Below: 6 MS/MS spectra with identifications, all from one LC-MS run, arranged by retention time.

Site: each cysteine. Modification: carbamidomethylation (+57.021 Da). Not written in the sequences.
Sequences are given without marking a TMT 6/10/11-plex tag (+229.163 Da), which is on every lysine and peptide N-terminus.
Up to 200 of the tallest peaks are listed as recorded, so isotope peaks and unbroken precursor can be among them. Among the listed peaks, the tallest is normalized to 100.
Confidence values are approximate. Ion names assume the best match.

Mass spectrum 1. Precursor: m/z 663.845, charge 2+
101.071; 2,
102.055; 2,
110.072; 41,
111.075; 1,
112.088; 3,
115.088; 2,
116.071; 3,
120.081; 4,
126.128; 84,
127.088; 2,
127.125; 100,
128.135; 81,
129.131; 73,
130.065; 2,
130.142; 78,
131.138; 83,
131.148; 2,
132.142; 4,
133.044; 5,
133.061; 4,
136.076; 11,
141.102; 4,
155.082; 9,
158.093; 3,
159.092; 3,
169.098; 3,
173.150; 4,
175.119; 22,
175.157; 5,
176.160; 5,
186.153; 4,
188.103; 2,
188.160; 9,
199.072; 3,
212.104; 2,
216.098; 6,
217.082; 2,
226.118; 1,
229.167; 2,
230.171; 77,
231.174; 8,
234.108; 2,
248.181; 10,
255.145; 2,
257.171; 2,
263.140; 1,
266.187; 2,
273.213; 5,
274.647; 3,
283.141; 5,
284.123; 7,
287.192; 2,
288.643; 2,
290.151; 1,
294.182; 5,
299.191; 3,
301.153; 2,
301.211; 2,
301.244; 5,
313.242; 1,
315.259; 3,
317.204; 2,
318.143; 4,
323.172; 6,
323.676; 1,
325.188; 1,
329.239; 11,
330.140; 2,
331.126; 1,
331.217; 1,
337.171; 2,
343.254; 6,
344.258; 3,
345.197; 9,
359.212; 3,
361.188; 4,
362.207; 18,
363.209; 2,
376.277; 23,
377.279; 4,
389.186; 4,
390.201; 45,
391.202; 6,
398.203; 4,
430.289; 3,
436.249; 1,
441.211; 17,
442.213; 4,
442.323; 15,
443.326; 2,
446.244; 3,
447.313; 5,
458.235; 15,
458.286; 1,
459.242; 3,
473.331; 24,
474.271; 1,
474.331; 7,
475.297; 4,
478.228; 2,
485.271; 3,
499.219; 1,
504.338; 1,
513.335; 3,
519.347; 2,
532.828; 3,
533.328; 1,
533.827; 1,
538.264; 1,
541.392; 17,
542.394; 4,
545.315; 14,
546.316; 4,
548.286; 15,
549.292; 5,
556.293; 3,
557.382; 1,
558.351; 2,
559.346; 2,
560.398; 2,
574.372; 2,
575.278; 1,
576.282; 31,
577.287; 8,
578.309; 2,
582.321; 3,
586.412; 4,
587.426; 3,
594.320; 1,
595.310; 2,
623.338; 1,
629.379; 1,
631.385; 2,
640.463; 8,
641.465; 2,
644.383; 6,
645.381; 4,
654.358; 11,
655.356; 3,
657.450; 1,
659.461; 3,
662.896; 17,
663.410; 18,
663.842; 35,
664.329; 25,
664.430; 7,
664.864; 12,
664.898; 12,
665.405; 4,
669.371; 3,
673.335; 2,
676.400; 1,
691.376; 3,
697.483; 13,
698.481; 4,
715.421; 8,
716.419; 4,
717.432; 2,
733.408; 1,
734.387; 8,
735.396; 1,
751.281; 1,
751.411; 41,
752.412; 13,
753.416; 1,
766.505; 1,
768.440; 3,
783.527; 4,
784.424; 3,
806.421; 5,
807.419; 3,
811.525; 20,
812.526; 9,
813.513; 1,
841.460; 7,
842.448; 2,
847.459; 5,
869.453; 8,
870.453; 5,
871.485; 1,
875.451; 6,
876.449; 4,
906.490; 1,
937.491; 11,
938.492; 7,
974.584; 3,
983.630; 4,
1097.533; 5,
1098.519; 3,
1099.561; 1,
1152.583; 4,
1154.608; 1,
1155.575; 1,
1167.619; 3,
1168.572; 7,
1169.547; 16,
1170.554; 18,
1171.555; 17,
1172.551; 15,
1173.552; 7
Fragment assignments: imm(E) (102.055), imm(R-NH3) (112.088), reporter ion (126.128), reporter ion (127.125), reporter ion (128.135), reporter ion (129.131), reporter ion (130.142), reporter ion (131.138), reporter ion (131.148), reporter ion 13C (132.142), imm(C(cam)) (133.044), y1-NH3 (158.093), imm(W) (159.092), y1 (175.119), whole tag (230.171), whole tag 13C (231.174), internal PGE (284.123), internal PPV (294.182), a1 (362.207), a1 13C (363.209), b1 (390.201), b1 13C (391.202), y4-NH3 (441.211), y4-NH3 13C (442.213), y4 (458.235), y4 13C (459.242), a2 (548.286), a2 13C (549.292), b2 (576.282), b2 13C (577.287), y6 (654.358), y6 13C (655.356), precursor^2 (663.842), b3 (673.335), y7-NH3 (734.387), y7-NH3 13C (735.396), y7 (751.411), y7 13C (752.412), y7 13C2 (753.416), a5 (841.460), b5 (869.453), b5 13C (870.453), y8 (937.491), y8 13C (938.492), b8 (1152.583)
Possible peptides:
  CWPPVPGER: 99%
Matched intensity: 56%
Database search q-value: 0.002
Protein: Glutathione hydrolase 5 proenzyme (GGT5, P36269)
Protein's organism: Homo sapiens

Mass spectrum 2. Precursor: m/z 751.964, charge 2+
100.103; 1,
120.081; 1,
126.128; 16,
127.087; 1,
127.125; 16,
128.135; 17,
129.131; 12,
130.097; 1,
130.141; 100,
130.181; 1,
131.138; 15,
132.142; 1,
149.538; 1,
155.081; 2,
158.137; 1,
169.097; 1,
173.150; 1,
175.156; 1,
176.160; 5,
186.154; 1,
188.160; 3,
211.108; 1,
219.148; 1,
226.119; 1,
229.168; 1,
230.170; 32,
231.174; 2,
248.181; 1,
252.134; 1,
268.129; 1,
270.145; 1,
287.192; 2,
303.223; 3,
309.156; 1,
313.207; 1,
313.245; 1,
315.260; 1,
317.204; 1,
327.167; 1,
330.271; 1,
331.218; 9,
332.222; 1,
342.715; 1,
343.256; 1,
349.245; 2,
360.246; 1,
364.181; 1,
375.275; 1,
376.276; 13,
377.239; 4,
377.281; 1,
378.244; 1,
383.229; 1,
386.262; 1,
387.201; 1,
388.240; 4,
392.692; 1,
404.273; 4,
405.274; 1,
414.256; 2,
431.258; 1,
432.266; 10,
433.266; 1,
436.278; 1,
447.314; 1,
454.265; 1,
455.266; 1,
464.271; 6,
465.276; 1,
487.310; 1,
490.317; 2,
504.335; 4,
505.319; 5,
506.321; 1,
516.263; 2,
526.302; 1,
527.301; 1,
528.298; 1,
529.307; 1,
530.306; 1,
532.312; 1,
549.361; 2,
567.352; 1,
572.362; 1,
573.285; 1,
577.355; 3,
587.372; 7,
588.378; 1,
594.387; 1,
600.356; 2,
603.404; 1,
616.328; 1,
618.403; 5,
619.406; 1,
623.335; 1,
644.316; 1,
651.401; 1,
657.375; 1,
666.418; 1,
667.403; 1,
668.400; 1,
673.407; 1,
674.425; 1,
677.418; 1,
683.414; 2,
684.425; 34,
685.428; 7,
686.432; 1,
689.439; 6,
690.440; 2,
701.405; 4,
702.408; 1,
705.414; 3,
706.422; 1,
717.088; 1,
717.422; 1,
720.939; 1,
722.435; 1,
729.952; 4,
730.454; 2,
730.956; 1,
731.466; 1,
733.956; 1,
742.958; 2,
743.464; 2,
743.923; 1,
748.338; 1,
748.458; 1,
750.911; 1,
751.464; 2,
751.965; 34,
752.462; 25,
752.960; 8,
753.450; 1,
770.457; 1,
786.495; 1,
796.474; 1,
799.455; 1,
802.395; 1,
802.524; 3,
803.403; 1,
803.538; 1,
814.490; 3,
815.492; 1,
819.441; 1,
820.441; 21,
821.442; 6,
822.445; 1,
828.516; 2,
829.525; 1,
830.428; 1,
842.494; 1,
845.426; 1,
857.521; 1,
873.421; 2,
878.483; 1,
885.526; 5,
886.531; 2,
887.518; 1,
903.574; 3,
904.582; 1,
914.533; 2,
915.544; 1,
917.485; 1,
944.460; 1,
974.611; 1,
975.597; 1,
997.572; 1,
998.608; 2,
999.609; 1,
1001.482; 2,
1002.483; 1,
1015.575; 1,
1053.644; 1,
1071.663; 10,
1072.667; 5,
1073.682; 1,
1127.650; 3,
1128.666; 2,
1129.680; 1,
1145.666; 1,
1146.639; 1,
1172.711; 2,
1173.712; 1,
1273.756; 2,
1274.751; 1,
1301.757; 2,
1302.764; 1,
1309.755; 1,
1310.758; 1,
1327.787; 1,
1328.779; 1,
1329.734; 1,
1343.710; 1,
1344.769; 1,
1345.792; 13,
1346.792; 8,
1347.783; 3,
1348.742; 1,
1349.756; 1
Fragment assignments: reporter ion (126.128), reporter ion (127.125), reporter ion (128.135), reporter ion (129.131), reporter ion (130.141), reporter ion (131.138), reporter ion 13C (132.142), whole tag (230.170), whole tag 13C (231.174), internal TPA-H2O (252.134), internal TPA (270.145), a1 (303.223), b1 (331.218), b1 13C (332.222), y1 (376.276), y1 13C (377.281), internal PATL (383.229), a2 (404.273), a2 13C (405.274), b2-H2O (414.256), b2 (432.266), b2 13C (433.266), internal PATLA (454.265), internal PATLA 13C (455.266), y2-H2O (487.310), y2 (505.319), y2 13C (506.321), internal PATLAL (567.352), a4 (572.362), b4 (600.356), y3 (618.403), y3 13C (619.406), a5 (673.407), y4 (689.439), y4 13C (690.440), b5 (701.405), b5 13C (702.408), precursor-H2O^2 (742.958), precursor-H2O^2 13C (743.464), precursor^2 (751.965), precursor^2 13C (752.462), precursor^2 13C2 (752.960), a6 (786.495), b6-H2O (796.474), y5 (802.524), b6 (814.490), b6 13C (815.492), b7 (885.526), b7 13C (886.531), y6 (903.574), y6 13C (904.582), y7 (974.611), b8 (998.608), b8 13C (999.609), y8-H2O (1053.644), y8 (1071.663), y8 13C (1072.667), b9 (1127.650), y9 (1172.711), y9 13C (1173.712)
Possible peptides:
  TTPATLALEK: 99%
Matched intensity: 62%
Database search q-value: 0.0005
Protein: Titin (TTN, Q8WZ42)
Protein's organism: Homo sapiens
Probably co-isolated: FSLQDPPNK [z=2] - b2 (464.271), y2 (490.317), b3 (577.355), y3 (587.372), y4 (684.425), b4 (705.414), y5 (799.455), b5 (820.441)

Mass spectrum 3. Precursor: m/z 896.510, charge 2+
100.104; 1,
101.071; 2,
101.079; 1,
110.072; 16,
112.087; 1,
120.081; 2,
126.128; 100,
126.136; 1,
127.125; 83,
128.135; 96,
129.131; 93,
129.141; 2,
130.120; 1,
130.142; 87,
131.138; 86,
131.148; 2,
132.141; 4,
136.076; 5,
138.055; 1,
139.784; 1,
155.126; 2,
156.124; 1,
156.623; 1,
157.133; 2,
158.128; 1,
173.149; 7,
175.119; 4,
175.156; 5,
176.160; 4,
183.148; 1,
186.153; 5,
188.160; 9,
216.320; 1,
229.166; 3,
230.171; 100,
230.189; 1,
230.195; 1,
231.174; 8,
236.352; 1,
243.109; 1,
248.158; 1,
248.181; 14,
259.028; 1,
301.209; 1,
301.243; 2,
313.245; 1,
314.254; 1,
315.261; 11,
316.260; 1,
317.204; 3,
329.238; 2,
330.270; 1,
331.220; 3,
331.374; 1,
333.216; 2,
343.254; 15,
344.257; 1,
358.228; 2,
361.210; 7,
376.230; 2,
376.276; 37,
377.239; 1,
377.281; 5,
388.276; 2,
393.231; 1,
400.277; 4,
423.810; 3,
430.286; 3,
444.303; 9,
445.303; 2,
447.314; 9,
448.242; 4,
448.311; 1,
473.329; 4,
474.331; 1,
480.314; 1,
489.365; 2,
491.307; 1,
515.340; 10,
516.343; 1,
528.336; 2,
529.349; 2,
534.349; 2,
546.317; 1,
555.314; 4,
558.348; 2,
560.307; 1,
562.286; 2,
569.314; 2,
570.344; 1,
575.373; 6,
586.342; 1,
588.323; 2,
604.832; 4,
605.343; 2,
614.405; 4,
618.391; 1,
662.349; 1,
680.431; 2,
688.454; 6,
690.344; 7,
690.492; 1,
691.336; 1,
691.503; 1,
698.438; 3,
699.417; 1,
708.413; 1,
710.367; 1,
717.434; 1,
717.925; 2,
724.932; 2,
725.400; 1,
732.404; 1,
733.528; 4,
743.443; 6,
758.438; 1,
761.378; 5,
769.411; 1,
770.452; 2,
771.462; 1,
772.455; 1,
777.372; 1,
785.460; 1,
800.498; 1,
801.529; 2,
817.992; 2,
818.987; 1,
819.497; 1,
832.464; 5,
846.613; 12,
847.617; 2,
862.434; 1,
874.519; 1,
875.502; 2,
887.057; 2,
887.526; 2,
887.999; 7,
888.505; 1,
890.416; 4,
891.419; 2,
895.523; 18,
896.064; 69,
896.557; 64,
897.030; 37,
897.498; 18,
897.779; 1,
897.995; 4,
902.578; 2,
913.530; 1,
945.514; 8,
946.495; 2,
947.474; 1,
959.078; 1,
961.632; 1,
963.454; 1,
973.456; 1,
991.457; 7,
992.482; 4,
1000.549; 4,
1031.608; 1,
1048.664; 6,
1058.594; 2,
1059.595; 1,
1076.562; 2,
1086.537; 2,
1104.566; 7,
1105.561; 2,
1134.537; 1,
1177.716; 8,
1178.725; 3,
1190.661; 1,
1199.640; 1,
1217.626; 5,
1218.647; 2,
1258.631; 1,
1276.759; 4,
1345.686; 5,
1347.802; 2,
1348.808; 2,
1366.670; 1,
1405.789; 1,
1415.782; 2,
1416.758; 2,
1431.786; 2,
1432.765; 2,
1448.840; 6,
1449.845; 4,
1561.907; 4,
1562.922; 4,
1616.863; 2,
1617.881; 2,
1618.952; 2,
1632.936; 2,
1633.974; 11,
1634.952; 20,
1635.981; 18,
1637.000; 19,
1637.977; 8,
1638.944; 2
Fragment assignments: imm(Q) (101.071), reporter ion (126.128), reporter ion (126.136), reporter ion (127.125), reporter ion (128.135), reporter ion (129.131), reporter ion (129.141), reporter ion (130.142), reporter ion (131.138), reporter ion (131.148), reporter ion 13C (132.141), whole tag (230.171), whole tag 13C (231.174), b1 (331.220), y1 (376.276), y1 13C (377.281), b2 (430.286), y2 (447.314), b3 (558.348), y3 (575.373), y4 (688.454), precursor-NH3^2 (887.999), precursor-NH3^2 13C (888.505), b6 (946.495), a8 (1076.562), b8-H2O (1086.537), b8 (1104.566), b8 13C (1105.561), b9-H2O (1199.640), b9 (1217.626), b10 (1345.686), b11 (1416.758)
Possible peptides:
  TVQEQMSALQAK: 99%
Matched intensity: 52%
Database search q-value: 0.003
Protein: Kinesin-like protein KIF15 (KIF15, Q9NS87)
Protein's organism: Homo sapiens
Probably co-isolated: LTAVESDLKK [z=2] - b2 (444.303), b3 (515.340), b4 (614.405), b7 (945.514), b8 (1058.594), y6 (1177.716)

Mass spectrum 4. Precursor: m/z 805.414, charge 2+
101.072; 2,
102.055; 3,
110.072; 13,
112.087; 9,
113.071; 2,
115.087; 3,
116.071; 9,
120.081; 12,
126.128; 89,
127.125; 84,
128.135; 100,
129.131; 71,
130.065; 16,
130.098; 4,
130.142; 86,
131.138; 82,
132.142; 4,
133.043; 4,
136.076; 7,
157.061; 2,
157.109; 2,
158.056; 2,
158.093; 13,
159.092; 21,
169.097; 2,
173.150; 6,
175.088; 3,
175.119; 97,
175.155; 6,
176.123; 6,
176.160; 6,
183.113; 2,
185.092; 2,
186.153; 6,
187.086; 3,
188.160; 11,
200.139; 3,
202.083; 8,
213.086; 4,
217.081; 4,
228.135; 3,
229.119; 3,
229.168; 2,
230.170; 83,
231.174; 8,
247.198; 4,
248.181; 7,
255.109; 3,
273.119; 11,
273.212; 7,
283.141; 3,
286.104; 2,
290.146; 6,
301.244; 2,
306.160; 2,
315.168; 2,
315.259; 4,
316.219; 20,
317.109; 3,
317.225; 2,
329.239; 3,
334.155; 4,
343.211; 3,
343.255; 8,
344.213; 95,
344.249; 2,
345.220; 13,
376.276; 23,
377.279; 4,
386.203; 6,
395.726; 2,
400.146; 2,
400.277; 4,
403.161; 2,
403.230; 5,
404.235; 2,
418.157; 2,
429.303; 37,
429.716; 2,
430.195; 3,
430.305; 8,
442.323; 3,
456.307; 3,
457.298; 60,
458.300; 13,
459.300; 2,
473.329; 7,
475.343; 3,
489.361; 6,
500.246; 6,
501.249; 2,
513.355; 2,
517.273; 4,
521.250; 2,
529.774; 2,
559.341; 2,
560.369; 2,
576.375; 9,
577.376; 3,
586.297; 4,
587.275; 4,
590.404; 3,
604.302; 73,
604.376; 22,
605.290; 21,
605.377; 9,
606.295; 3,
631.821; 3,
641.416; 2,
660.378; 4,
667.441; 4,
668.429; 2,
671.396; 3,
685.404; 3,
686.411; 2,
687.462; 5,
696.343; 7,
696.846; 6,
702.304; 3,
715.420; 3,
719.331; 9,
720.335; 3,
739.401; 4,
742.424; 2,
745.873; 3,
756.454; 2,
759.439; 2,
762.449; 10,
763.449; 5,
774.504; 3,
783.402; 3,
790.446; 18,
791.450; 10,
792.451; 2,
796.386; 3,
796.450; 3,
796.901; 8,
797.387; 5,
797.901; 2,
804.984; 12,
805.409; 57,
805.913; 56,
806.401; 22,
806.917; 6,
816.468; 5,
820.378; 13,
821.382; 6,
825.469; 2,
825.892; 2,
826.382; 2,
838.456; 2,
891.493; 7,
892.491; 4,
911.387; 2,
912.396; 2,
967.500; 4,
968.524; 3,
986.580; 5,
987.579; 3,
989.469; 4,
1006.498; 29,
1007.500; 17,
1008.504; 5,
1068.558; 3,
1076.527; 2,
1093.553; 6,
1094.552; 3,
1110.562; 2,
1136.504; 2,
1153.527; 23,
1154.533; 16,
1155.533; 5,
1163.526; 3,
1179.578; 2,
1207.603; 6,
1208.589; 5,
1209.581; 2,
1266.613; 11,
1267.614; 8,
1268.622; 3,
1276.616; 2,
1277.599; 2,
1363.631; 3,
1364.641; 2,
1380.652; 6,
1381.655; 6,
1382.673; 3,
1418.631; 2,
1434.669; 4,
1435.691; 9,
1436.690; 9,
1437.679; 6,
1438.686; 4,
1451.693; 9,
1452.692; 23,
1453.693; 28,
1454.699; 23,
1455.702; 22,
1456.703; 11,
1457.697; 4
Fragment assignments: imm(R-NH3) (112.087), imm(F) (120.081), reporter ion (126.128), reporter ion (127.125), reporter ion (128.135), reporter ion (129.131), reporter ion (130.142), reporter ion (131.138), reporter ion 13C (132.142), y1-H2O (157.109), y1-NH3 (158.093), imm(W) (159.092), y1 (175.119), y1 13C (176.123), internal NL-CO (200.139), internal SN (202.083), internal TD (217.081), internal NL (228.135), internal LD (229.119), whole tag (230.170), whole tag 13C (231.174), y2-NH3 (273.119), y2 (290.146), internal FW-CO (306.160), internal SNL (315.168), a1 (316.219), internal DSN (317.109), a1 13C (317.225), internal FW (334.155), b1 (344.213), b1 13C (345.220), y3-NH3 (386.203), internal WTD (403.161), y3 (403.230), y3 13C (404.235), internal TDSN (418.157), a2 (429.303), internal DSNL (430.195), a2 13C (430.305), b2 (457.298), b2 13C (458.300), b2 13C2 (459.300), y4-NH3 (500.246), y4-NH3 13C (501.249), y4 (517.273), a3 (576.375), a3 13C (577.376), y5-H2O (586.297), y5-NH3 (587.275), y5 (604.302), y6-NH3 (702.304), y6 (719.331), y6 13C (720.335), a4 (762.449), a4 13C (763.449), b4 (790.446), b4 13C (791.450), b4 13C2 (792.451), precursor-NH3^2 (796.901), precursor^2 (805.409), precursor^2 13C (805.913), y7 (820.378), y7 13C (821.382), b5 (891.493), b5 13C (892.491), b7-NH3 (1076.527), b7 (1093.553), b7 13C (1094.552), y9-NH3 (1136.504), y9 (1153.527), y9 13C (1154.533), y9 13C2 (1155.533), b8 (1207.603), y10 (1266.613), y10 13C (1267.614), y10 13C2 (1268.622)
Possible peptides:
  NIFWTDSNLDR: 99%
Matched intensity: 68%
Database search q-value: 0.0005
Protein: Nidogen-1 (NID1, P14543)
Protein's organism: Homo sapiens

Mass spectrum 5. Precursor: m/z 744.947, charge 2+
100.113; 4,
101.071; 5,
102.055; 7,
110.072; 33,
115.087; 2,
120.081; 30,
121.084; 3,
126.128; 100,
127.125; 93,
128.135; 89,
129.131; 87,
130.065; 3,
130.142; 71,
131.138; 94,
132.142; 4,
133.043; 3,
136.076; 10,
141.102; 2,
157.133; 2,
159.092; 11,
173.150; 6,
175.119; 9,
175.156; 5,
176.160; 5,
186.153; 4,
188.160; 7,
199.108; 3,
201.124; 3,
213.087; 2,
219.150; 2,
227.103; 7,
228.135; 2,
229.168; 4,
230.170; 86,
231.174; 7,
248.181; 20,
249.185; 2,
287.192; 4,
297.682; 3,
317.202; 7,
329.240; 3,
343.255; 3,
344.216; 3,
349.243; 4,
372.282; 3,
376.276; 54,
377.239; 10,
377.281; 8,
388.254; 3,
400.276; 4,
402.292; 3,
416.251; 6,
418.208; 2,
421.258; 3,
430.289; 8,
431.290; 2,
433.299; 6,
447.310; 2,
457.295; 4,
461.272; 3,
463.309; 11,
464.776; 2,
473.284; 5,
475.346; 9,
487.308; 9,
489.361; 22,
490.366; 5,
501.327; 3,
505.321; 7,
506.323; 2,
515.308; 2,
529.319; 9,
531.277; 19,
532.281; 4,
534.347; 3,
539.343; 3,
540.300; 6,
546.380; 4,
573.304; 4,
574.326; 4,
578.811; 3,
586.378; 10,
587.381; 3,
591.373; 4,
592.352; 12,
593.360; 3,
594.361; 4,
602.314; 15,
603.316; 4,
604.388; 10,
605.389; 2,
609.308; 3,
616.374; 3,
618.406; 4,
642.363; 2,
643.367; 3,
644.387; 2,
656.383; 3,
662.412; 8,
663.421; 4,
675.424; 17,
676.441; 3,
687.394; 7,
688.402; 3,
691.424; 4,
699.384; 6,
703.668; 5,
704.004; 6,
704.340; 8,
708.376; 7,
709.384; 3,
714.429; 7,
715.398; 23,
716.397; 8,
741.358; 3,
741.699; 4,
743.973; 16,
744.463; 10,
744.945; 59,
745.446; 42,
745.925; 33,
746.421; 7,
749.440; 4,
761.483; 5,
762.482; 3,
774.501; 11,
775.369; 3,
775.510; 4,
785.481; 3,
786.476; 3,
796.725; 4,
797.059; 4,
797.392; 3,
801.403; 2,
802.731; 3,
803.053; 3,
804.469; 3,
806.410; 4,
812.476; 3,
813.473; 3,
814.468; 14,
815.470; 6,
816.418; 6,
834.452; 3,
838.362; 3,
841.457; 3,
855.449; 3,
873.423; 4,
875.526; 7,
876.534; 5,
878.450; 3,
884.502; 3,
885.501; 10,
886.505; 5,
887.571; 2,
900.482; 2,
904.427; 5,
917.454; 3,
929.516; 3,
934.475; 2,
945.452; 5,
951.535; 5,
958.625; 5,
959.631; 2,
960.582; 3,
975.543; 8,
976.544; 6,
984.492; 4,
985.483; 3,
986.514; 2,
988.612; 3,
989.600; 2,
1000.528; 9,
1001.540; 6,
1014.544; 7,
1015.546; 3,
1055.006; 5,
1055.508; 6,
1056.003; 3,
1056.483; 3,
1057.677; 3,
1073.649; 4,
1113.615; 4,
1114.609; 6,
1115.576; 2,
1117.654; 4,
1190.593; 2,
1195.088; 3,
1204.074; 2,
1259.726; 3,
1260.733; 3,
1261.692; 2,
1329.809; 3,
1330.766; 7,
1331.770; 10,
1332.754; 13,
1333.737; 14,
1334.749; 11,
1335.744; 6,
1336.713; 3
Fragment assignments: imm(E) (102.055), reporter ion (126.128), reporter ion (127.125), reporter ion (128.135), reporter ion (129.131), reporter ion (130.142), reporter ion (131.138), reporter ion 13C (132.142), imm(W) (159.092), whole tag (230.170), whole tag 13C (231.174), y1 (376.276), y1 13C (377.281), a1 (388.254), b1 (416.251), y2 (475.346), b2 (531.277), b2 13C (532.281), y3-H2O (586.378), y3-H2O 13C (587.381), b3 (602.314), b3 13C (603.316), y3 (604.388), y3 13C (605.389), y4 (675.424), b4 (715.398), b4 13C (716.397), precursor^2 (744.945), precursor^2 13C (745.446), y5 (774.501), y5 13C (775.510), a5 (786.476), b5 (814.468), b5 13C (815.470), b6 (885.501), b6 13C (886.505), y6 (887.571), b7 (1014.544), b7 13C (1015.546), y8 (1073.649), b8 (1113.615), b8 13C (1114.609)
Possible peptides:
  WDAIVAEVK: 99%
Matched intensity: 55%
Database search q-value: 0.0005
Protein: Utrophin (UTRN, P46939)
Protein's organism: Homo sapiens
Probably co-isolated: FLTAVNLEHPEMLEK [z=3] - y2 (505.321), b3 (591.373), y3 (618.406), b4 (662.412), y4 (749.440), b6 (875.526), y6 (975.543), b8 (1117.654)

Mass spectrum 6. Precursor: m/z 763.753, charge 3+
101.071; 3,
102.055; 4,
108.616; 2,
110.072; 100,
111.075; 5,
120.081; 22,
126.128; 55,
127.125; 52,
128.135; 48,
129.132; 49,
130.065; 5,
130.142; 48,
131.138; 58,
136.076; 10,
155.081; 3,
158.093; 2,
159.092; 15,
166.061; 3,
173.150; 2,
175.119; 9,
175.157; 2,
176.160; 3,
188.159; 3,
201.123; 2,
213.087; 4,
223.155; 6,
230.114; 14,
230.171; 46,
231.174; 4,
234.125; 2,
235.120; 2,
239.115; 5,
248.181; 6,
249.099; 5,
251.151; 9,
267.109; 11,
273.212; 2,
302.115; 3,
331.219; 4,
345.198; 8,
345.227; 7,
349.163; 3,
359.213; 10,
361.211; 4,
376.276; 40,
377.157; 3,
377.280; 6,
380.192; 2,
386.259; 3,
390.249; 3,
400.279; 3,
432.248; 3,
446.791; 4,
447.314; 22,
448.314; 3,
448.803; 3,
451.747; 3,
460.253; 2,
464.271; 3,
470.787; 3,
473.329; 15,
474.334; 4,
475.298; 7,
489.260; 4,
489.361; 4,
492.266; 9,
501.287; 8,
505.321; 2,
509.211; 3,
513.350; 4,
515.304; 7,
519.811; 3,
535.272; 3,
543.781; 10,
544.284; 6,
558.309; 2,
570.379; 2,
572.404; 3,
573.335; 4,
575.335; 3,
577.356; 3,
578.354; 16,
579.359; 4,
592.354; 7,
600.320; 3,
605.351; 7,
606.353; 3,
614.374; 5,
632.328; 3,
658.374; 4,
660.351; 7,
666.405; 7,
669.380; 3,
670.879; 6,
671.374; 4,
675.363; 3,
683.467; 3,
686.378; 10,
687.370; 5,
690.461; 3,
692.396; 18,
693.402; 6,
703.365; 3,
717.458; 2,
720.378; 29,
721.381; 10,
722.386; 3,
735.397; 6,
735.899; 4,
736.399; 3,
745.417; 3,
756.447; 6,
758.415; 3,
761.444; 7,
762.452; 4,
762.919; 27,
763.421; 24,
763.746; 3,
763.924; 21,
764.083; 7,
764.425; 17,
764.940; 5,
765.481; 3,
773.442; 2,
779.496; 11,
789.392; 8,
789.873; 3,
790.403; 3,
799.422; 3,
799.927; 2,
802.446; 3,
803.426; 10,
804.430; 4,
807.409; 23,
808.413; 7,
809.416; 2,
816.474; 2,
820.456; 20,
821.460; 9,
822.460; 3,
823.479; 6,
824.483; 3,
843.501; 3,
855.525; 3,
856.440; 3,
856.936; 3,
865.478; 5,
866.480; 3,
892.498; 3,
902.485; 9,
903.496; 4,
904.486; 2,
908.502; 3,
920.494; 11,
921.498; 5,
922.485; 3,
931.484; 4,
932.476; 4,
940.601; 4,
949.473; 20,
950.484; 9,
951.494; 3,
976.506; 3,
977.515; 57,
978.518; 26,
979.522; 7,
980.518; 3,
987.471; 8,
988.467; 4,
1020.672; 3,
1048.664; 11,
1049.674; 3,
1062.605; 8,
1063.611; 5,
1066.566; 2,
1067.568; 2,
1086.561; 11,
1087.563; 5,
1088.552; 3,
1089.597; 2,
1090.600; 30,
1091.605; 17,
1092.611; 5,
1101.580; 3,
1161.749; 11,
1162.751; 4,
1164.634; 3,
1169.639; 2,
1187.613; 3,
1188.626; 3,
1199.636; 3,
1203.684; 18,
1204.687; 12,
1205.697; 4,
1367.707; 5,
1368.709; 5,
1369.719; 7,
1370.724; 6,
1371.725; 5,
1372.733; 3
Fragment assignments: imm(Q) (101.071), imm(E) (102.055), imm(H) (110.072), imm(H) 13C (111.075), imm(F) (120.081), reporter ion (126.128), reporter ion (127.125), reporter ion (128.135), reporter ion (129.132), reporter ion (130.142), reporter ion (131.138), internal SL (201.123), internal LH-CO (223.155), whole tag (230.171), whole tag 13C (231.174), internal HE-CO (239.115), internal HE-H2O (249.099), internal LH (251.151), internal HE (267.109), b1 (345.198), y1 (376.276), y1 13C (377.280), internal LHE (380.192), y2 (447.314), y2 13C (448.314), a2 (464.271), b2 (492.266), internal HEQN (509.211), y7-NH3^2 (535.272), y7^2 (543.781), y7^2 13C (544.284), a3 (577.356), y3 (578.354), y3 13C (579.359), y8^2 (600.320), b3 (605.351), b3 13C (606.353), b10^2 (670.879), y4 (692.396), y4 13C (693.402), b4 (720.378), b4 13C (721.381), b4 13C2 (722.386), b11^2 (735.397), b11^2 13C (735.899), b11^2 13C2 (736.399), precursor^3 (763.746), precursor^3 13C (764.083), b5-H2O (789.392), b12^2 (799.422), b12^2 13C (799.927), y5-NH3 (803.426), y5-NH3 13C (804.430), b5 (807.409), b5 13C (808.413), b5 13C2 (809.416), y5 (820.456), y5 13C (821.460), y5 13C2 (822.460), b13^2 (856.440), b13^2 13C (856.936), a6 (892.498), b6-H2O (902.485), b6-H2O 13C (903.496), b6 (920.494), b6 13C (921.498), y6-H2O (931.484), y6-NH3 (932.476), b7 (977.515), b7 13C (978.518), b7 13C2 (979.522), b7 13C3 (980.518), a8 (1062.605), a8 13C (1063.611), y7 (1086.561), y7 13C (1087.563), b8 (1090.600), b8 13C (1091.605), b8 13C2 (1092.611), y8 (1199.636), b9 (1203.684), b9 13C (1204.687), b9 13C2 (1205.697)
Possible peptides:
  DFIDSLGLLHEQNMAK: 99%
Matched intensity: 65%
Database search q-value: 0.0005
Protein: Eukaryotic translation initiation factor 3 subunit M (EIF3M, Q7L2H7)
Protein's organism: Homo sapiens

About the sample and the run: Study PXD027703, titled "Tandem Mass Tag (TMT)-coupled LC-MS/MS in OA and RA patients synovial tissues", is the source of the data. The biological source of the sample is Homo sapiens. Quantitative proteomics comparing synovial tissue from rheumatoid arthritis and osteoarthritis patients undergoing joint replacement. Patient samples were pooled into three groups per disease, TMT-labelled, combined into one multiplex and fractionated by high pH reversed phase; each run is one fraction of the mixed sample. Synovial tissue lysed in SDT buffer (SDS, Tris, DTT), trypsin digestion, TMT labelling, high pH reversed-phase fractionation into fractions, LC-MS/MS on Q Exactive. Experimental condition: run type: fraction series; material: synovial tissue; mixed groups: rheumatoid arthritis pools and osteoarthritis pools; extract: high pH reversed-phase peptide fraction. Proteolysis: trypsin. Fragment spectra were generated by HCD and measured on Q Exactive.